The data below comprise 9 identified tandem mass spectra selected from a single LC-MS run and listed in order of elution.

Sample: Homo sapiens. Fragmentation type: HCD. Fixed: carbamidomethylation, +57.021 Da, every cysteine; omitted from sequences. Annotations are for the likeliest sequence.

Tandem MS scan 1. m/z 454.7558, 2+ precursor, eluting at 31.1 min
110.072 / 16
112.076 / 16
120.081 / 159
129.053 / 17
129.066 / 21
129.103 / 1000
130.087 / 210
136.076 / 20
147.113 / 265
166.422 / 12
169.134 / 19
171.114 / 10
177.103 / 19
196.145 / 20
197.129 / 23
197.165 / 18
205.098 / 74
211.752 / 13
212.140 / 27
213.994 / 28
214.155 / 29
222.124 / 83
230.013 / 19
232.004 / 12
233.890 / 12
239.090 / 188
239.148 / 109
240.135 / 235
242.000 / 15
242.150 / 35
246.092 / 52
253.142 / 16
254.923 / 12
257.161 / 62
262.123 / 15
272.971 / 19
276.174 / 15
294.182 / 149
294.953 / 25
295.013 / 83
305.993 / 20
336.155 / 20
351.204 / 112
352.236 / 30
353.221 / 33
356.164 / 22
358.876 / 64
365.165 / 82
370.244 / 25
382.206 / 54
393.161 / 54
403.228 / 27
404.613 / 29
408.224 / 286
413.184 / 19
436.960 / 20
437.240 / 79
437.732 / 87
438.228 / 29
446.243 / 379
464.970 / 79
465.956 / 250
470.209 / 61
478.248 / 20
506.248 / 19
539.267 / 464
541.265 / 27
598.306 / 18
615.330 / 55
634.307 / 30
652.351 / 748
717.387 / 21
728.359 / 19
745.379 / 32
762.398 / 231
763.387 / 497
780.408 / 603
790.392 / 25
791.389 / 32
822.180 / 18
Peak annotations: 147.11 y1 +K, 294.18 y2 +F, 351.20 y3 +G, 408.22 y4 +G, 539.27 y5 +M, 652.35 y6 +I, 780.41 y7 +Q, 257.16 b2 +KQ, 370.24 b3 +I, 615.33 b6 +MGG, 762.40 b7 +F, 129.10 y1-H2O, 130.09 y1-NH3, 276.17 y2-H2O, 763.39 y7-NH3, 239.15 b2-H2O, 240.14 b2-NH3, 352.24 b3-H2O, 353.22 b3-NH3, 598.31 b6-NH3, 745.38 b7-NH3, 446.24 precursor-NH3²⁺, 177.10 int GF-CO, 205.10 int GF, 214.16 int QI-CO, 242.15 int QI, 246.09 int MGG, 393.16 int MGGF, 120.08 imm(F)
Assignment: KQIMGGFK
Confidence in the match: 99%
Elemental formula: C41H69N11O10S; Precursor error: +2.3 ppm; Taxon: Homo sapiens; Stretches of unproven order: none

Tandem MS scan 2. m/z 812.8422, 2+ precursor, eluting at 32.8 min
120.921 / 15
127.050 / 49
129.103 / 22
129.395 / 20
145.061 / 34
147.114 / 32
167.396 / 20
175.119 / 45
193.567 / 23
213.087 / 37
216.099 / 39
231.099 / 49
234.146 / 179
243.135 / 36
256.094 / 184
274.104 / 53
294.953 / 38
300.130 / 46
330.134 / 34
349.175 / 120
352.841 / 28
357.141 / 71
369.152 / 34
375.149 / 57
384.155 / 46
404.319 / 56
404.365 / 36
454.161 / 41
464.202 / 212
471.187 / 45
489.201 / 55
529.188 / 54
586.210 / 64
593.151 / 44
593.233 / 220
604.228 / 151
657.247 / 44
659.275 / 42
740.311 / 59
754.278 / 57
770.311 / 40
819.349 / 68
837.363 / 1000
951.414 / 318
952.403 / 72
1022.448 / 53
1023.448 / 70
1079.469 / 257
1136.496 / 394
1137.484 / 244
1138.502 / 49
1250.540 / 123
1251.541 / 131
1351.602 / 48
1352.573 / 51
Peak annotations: 147.11 y1 +K, 234.15 y2 +S, 349.18 y3 +D, 464.20 y4 +D, 593.23 y5 +E, 740.31 y6 +F, 837.36 y7 +P, 951.41 y8 +N, 1022.45 y9 +A, 1079.47 y10 +G, 1136.50 y11 +G, 1250.54 y12 +N, 1351.60 y13 +T, 145.06 b2 +GS, 274.10 b3 +E, 375.15 b4 +T, 489.20 b5 +N, 129.10 y1-H2O, 819.35 y7-H2O, 127.05 b2-H2O, 256.09 b3-H2O, 357.14 b4-H2O, 471.19 b5-H2O, 529.19 b6-NH3, 586.21 b7-NH3, 657.25 b8-NH3, 770.31 b9-H2O, 213.09 int ET-H2O, 216.10 int TN, 231.10 int ET, 300.13 int NGGA, 604.23 int PFEDD, 1251.54 y12+i
Assignment: GSETNGGANPFEDDSK
Confidence in the match: 99%
Elemental formula: C65H97N19O30; Precursor error: +3.1 ppm; Taxon: Homo sapiens; Stretches of unproven order: G1-S2

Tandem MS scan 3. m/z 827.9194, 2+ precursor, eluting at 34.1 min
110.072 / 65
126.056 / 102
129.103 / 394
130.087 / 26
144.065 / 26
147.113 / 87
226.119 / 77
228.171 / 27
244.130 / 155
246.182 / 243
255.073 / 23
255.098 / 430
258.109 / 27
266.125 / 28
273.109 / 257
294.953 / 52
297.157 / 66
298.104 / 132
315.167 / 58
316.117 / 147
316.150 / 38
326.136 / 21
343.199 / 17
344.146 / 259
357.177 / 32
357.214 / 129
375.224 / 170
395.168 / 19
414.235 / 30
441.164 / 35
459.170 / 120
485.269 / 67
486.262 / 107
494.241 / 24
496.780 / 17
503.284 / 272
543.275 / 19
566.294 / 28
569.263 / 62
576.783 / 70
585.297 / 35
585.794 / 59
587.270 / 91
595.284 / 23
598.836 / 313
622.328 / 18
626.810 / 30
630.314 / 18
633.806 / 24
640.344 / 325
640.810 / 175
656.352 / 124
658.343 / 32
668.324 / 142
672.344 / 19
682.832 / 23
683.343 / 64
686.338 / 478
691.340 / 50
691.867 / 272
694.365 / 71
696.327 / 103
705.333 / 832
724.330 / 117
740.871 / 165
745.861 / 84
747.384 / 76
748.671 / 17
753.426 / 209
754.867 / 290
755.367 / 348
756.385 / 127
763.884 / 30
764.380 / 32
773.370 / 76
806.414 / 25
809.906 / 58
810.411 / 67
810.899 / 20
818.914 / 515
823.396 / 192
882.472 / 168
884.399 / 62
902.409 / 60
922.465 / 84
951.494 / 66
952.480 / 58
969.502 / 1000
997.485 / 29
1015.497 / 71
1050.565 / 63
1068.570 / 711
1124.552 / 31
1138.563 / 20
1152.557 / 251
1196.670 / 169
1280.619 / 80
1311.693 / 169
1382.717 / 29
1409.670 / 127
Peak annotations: 147.11 y1 +K, 246.18 y2 +V, 375.22 y3 +E, 503.28 y4 +Q, 640.34 y5 +H, 753.43 y6 +L, 882.47 y7 +E, 969.50 y8 +S, 1068.57 y9 +V, 1196.67 y10 +K, 598.84 y10²⁺, 1311.69 y11 +D, 656.35 y11²⁺, 1382.72 y12 +A, 691.87 y12²⁺, 756.39 y13²⁺ +E, 144.07 b1 +[Acetyl]-T, 273.11 b2 +E, 344.15 b3 +A, 459.17 b4 +D, 587.27 b5 +K, 686.34 b6 +V, 773.37 b7 +S, 902.41 b8 +E, 1015.50 b9 +L, 1152.56 b10 +H, 576.78 b10²⁺, 1280.62 b11 +Q, 640.81 b11²⁺, 1409.67 b12 +E, 705.33 b12²⁺, 754.87 b13²⁺ +V, 129.10 y1-H2O, 130.09 y1-NH3, 228.17 y2-H2O, 357.21 y3-H2O, 485.27 y4-H2O, 486.26 y4-NH3, 622.33 y5-H2O, 951.49 y8-H2O, 952.48 y8-NH3, 1050.57 y9-H2O, 747.38 y13-H2O²⁺, 255.10 b2-H2O, 326.14 b3-H2O, 441.16 b4-H2O, 569.26 b5-H2O, 668.32 b6-H2O, 755.37 b7-H2O, 884.40 b8-H2O, 997.49 b9-H2O, 696.33 b12-H2O²⁺, 745.86 b13-H2O²⁺, 316.15 a3, 658.34 a6, 818.91 precursor-H2O²⁺, 244.13 int DK, 258.11 int QE, 266.13 int HQ, 298.10 int EAD-H2O, 315.17 int ADK, 316.12 int EAD, 343.20 int DKV, 357.18 int QEV, 395.17 int HQE, 414.24 int ADKV, 494.24 int HQEV, 110.07 imm(H)
Assignment: [Acetyl]-TEADKVSELHQEVK
Confidence in the match: 99%
Elemental formula: C70H115N19O27; Precursor error: +2.0 ppm; Taxon: Homo sapiens; Stretches of unproven order: none

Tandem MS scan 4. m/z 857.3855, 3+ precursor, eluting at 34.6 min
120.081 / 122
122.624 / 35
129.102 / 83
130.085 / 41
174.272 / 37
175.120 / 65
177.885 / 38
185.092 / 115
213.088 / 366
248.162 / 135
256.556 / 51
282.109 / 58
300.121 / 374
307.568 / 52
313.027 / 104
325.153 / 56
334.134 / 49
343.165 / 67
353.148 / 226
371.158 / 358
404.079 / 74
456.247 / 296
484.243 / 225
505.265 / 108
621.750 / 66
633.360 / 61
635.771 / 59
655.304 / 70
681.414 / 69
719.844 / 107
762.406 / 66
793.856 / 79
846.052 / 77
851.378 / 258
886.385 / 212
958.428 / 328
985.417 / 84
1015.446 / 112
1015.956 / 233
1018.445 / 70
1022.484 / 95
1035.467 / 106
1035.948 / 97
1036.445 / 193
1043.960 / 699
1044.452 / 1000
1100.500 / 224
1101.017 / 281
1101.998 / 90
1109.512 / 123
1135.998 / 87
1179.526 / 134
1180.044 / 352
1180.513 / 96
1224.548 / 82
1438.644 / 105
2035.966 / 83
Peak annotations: 248.16 y2 +TK, 505.27 y4 +QE, 633.36 y5 +K, 762.41 y6 +E, 1022.48 y8 +ME, 1109.51 y9 +S, 1438.64 y12 +SQN, 886.39 y15²⁺ +GEF, 958.43 y17²⁺ +GS, 1015.45 y18²⁺ +N, 1043.96 y19²⁺ +G, 1100.50 y20²⁺ +L, 1179.53 y22²⁺ +SA, 213.09 b2 +PD, 300.12 b3 +S, 371.16 b4 +A, 484.24 b5 +L, 655.30 b7 +GN, 985.42 b11, 129.10 y1-H2O, 130.09 y1-NH3, 282.11 b3-H2O, 353.15 b4-H2O, 185.09 a2, 343.17 a4, 456.25 a5, 851.38 precursor-H2O³⁺, 120.08 imm(F), 1015.96 y18²⁺+i
Assignment: PDSALGNGSGEFSQNSMEEKQETK
Confidence in the match: 99%
Elemental formula: C104H164N30O44S; Precursor error: +4.2 ppm; Taxon: Homo sapiens; Stretches of unproven order: P1-D2, G8-S9, G10-E11, S13-N15, M17-E18, Q21-E22, T23-K24

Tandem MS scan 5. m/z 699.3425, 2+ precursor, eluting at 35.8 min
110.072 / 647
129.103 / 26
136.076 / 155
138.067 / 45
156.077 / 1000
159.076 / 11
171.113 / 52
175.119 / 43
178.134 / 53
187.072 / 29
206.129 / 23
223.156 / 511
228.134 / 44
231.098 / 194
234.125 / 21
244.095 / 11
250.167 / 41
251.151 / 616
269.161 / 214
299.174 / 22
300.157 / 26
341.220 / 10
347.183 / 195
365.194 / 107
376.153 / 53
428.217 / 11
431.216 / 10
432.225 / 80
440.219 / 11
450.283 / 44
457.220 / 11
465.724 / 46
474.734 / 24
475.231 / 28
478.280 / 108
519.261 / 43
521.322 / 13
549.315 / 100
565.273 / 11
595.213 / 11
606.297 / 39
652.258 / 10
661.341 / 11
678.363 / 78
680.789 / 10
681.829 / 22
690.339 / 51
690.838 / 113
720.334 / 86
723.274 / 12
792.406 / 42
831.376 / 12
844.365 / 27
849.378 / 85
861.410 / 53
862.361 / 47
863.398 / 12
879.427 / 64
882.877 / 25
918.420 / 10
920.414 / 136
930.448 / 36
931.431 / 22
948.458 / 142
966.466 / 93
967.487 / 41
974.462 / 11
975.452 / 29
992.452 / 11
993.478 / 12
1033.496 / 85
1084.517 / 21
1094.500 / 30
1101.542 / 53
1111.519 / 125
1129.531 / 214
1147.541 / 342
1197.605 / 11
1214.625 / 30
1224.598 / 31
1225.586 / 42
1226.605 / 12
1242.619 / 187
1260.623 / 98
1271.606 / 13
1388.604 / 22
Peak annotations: 156.08 y1 +H, 269.16 y2 +I, 432.23 y3 +Y, 519.26 y4 +S, 606.30 y5 +S, 720.33 y6 +N, 849.38 y7 +E, 920.41 y8 +A, 1033.50 y9 +L, 1147.54 y10 +N, 1260.62 y11 +L, 251.15 b2 +HL, 365.19 b3 +N, 478.28 b4 +L, 549.32 b5 +A, 678.36 b6 +E, 792.41 b7 +N, 879.43 b8 +S, 440.22 b8²⁺, 966.47 b9 +S, 1129.53 b10 +Y, 565.27 b10²⁺, 1242.62 b11 +I, 138.07 y1-H2O, 831.38 y7-H2O, 347.18 b3-H2O, 661.34 b6-NH3, 431.22 b8-H2O²⁺, 948.46 b9-H2O, 474.73 b9-H2O²⁺, 475.23 b9-NH3²⁺, 1111.52 b10-H2O, 1224.60 b11-H2O, 1225.59 b11-NH3, 223.16 a2, 450.28 a4, 521.32 a5, 1101.54 a10, 1214.63 a11, 690.34 precursor-H2O²⁺, 690.84 precursor-NH3²⁺, 228.13 int LN, 244.10 int EN, 299.17 int NLA, 341.22 int LNL, 428.22 int NLAE, 110.07 imm(H), 136.08 imm(Y)
Assignment: HLNLAENSSYIH
Confidence in the match: 99%
Elemental formula: C61H92N18O20; Precursor error: -2.2 ppm; Taxon: Homo sapiens; Stretches of unproven order: none

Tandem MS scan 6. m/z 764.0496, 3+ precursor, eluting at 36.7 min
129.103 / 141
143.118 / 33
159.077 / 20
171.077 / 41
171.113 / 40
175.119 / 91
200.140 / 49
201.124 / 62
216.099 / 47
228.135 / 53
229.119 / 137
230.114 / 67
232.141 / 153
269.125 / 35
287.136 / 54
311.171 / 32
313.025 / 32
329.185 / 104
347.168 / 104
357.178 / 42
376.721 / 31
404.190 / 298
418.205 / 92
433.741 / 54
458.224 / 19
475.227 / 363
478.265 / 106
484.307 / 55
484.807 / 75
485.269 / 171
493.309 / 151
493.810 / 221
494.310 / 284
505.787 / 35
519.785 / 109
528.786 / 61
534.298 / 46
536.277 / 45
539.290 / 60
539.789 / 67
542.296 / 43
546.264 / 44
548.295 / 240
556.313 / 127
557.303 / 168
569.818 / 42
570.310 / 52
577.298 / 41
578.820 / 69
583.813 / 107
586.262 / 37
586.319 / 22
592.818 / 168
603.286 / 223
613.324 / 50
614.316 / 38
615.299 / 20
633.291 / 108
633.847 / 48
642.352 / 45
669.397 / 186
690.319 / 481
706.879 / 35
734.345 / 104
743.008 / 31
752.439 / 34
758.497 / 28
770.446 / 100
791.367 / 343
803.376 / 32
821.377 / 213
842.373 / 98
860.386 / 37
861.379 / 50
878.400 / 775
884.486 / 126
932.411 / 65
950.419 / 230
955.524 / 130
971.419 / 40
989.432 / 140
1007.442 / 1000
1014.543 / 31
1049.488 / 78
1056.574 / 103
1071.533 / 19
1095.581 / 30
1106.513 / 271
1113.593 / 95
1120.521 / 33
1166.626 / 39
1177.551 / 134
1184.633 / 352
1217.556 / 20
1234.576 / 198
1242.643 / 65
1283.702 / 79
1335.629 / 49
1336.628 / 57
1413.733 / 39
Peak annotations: 232.14 y2 +RG, 347.17 y3 +D, 404.19 y4 +G, 475.23 y5 +A, 603.29 y6 +Q, 690.32 y7 +S, 791.37 y8 +T, 878.40 y9 +S, 1007.44 y10 +E, 1106.51 y11 +V, 1177.55 y12 +A, 1234.58 y13 +G, 1335.63 y14 +T, 200.14 b2 +KA, 329.19 b3 +E, 485.27 b5 +GV, 556.31 b6 +A, 669.40 b7 +L, 770.45 b8 +T, 884.49 b9 +N, 955.52 b10 +A, 478.27 b10²⁺, 1056.57 b11 +T, 528.79 b11²⁺, 1113.59 b12 +G, 557.30 b12²⁺, 1184.63 b13 +A, 592.82 b13²⁺, 1283.70 b14 +V, 642.35 b14²⁺, 706.88 b15²⁺ +E, 586.26 y6-NH3, 860.39 y9-H2O, 861.38 y9-NH3, 989.43 y10-H2O, 1217.56 y13-NH3, 311.17 b3-H2O, 539.29 b6-NH3, 752.44 b8-H2O, 376.72 b8-H2O²⁺, 433.74 b9-H2O²⁺, 519.79 b11-H2O²⁺, 1095.58 b12-H2O, 548.30 b12-H2O²⁺, 1166.63 b13-H2O, 583.81 b13-H2O²⁺, 633.85 b14-NH3²⁺, 143.12 int VA-CO, 159.08 int TG, 171.11 int VA, 201.12 int VE-CO, 216.10 int TN, 228.14 int GVA, 229.12 int VE, 230.11 int ATG, 269.13 int TNA-H2O, 287.14 int TNA, 357.18 int AEGV, 1336.63 y14+i
Assignment: KAEGVALTNATGAVESTSQAGDRG
Confidence in the match: 99%
Elemental formula: C92H156N30O38; Precursor error: +3.2 ppm; Taxon: Homo sapiens; Stretches of unproven order: K1-A2, G4-V5, R23-G24

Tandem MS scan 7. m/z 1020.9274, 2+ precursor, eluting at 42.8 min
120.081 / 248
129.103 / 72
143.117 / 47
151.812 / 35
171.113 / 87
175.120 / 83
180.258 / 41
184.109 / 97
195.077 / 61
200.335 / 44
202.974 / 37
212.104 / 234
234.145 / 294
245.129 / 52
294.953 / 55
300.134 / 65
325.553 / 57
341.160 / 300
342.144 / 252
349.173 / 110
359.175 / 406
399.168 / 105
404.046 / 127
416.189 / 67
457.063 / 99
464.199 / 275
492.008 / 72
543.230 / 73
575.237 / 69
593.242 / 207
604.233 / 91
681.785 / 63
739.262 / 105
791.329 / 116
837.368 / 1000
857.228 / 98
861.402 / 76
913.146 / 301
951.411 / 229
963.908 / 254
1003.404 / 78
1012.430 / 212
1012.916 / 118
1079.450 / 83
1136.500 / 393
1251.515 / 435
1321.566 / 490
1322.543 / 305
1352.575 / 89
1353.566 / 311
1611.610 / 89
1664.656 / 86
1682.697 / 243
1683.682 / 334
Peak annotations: 234.15 y2 +SK, 349.17 y3 +D, 464.20 y4 +D, 593.24 y5 +E, 837.37 y7 +PF, 951.41 y8 +N, 1079.45 y10 +GA, 1136.50 y11 +G, 1251.52 y12 +N[Deamidated], 1352.58 y13 +T, 1682.70 y17, 963.91 y19²⁺ +PF, 212.10 b2 +NP, 359.18 b3 +F, 416.19 b4 +G, 129.10 y1-H2O, 575.24 y5-H2O, 1664.66 y17-H2O, 195.08 b2-NH3, 341.16 b3-H2O, 342.14 b3-NH3, 399.17 b4-NH3, 543.23 b6-NH3, 184.11 a2, 1012.43 precursor-NH3²⁺, 245.13 int PF, 300.13 int GGAN, 120.08 imm(F)
Assignment: NPFGGSETN[Deamidated]GGANPFEDDSK
Confidence in the match: 99%
Elemental formula: C85H121N23O36; Precursor error: +2.8 ppm; Taxon: Homo sapiens; Stretches of unproven order: G5-E7, G11-A12, P14-F15, S19-K20

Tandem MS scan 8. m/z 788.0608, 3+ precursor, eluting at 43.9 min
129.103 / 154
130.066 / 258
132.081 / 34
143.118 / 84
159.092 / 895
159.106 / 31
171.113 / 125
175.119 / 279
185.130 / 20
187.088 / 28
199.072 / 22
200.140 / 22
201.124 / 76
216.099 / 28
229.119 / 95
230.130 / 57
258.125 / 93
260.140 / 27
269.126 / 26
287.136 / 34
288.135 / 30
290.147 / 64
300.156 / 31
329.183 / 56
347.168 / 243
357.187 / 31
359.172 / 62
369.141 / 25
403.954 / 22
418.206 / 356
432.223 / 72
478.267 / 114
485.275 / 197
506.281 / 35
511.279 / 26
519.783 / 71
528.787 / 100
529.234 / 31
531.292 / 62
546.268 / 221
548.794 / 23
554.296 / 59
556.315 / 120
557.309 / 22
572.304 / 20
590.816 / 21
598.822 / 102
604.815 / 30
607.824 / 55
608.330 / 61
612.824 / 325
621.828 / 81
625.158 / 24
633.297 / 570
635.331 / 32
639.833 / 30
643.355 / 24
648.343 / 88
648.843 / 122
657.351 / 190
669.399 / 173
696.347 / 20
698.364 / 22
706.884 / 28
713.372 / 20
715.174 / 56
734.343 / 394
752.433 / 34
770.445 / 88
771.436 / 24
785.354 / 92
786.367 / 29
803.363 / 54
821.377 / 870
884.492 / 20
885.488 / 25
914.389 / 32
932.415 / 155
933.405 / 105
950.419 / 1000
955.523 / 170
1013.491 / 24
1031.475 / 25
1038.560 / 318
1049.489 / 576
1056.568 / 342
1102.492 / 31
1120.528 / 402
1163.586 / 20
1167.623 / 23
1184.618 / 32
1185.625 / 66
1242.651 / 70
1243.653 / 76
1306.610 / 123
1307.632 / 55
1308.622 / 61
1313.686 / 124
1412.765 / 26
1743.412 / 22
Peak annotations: 175.12 y1 +R, 290.15 y2 +D, 347.17 y3 +G, 418.21 y4 +A, 546.27 y5 +Q, 633.30 y6 +S, 734.34 y7 +T, 821.38 y8 +S, 950.42 y9 +E, 1049.49 y10 +V, 1120.53 y11 +A, 129.10 b2²⁺ +KK, 657.35 b14²⁺, 1412.77 b15 +V, 706.88 b15²⁺, 529.23 y5-NH3, 803.36 y8-H2O, 932.42 y9-H2O, 933.41 y9-NH3, 1031.48 y10-H2O, 1167.62 b12-H2O, 648.34 b14-H2O²⁺, 648.84 b14-NH3²⁺, 143.12 int VA-CO, 171.11 int VA, 185.13 int AL, 200.14 int KA, 201.12 int VE-CO, 216.10 int SQ, 229.12 int VE, 269.13 int SQA-H2O, 287.14 int SQA, 300.16 int AVE, 329.18 int KAE
Assignment: KKAEGVALTN[Deamidated]ATGAVESTSQAGDR
Confidence in the match: 90%
Elemental formula: C96H164N30O39; Precursor error: -7.0 ppm; Taxon: Homo sapiens; Stretches of unproven order: A3-G13

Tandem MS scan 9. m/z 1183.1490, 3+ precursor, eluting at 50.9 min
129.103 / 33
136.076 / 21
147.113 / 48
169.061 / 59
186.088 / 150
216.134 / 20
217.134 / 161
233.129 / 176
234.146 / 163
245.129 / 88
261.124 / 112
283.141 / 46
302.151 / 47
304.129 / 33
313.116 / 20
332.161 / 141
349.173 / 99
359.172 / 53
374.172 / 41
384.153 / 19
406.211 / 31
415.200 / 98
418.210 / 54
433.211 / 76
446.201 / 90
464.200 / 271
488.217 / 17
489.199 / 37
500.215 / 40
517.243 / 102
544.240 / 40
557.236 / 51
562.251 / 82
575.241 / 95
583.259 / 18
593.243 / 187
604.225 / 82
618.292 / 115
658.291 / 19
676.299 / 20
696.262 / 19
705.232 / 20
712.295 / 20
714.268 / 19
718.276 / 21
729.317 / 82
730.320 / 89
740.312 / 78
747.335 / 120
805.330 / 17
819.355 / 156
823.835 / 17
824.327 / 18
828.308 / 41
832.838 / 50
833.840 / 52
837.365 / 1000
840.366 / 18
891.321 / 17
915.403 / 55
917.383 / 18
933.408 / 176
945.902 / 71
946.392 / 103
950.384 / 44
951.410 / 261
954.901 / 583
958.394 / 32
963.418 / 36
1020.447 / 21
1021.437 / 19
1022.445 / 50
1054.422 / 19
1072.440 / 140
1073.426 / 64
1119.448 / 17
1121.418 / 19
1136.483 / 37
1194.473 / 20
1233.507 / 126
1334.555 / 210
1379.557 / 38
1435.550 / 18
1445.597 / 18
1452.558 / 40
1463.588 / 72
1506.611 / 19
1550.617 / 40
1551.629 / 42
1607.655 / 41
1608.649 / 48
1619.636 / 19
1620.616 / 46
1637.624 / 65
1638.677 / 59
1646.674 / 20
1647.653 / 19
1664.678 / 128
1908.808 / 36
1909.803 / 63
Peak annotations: 147.11 y1 +K, 234.15 y2 +S, 349.17 y3 +D, 464.20 y4 +D, 593.24 y5 +E, 740.31 y6 +F, 837.37 y7 +P, 951.41 y8 +N, 1022.45 y9 +A, 1136.48 y11 +GG, 676.30 y13²⁺ +TN, 963.42 y19²⁺, 129.10 y1-H2O, 216.13 y2-H2O, 819.36 y7-H2O, 1233.51 y12-NH3, 1334.56 y13-NH3, 1463.59 y14-NH3, 1550.62 y15-NH3, 1607.66 y16-NH3, 1664.68 y17-NH3, 832.84 y17-NH3²⁺, 1908.81 y19-NH3, 954.90 y19-NH3²⁺, 186.09 int AN, 217.13 int PF-CO, 233.13 int PY-CO, 245.13 int PF, 261.12 int PY, 283.14 int ANP, 302.15 int PFG, 332.16 int PYA, 359.17 int NPF, 374.17 int PFE, 433.21 int PYAT, 488.22 int ATEW, 489.20 int PFED, 562.25 int PYATE, 604.23 int PFEDD, 136.08 imm(Y), 1551.63 y15-NH3+i, 1608.65 y16-NH3+i, 1909.80 y19-NH3+i
Assignment: [Acetyl]-QPYATEWSDDESGNPFGGSETNGGANPFEDDSK
Confidence in the match: 90%
Elemental formula: C150H207N39O62; Precursor error: +0.2 ppm; Taxon: Homo sapiens; Stretches of unproven order: Q1-N14, P15-E20, T21-N22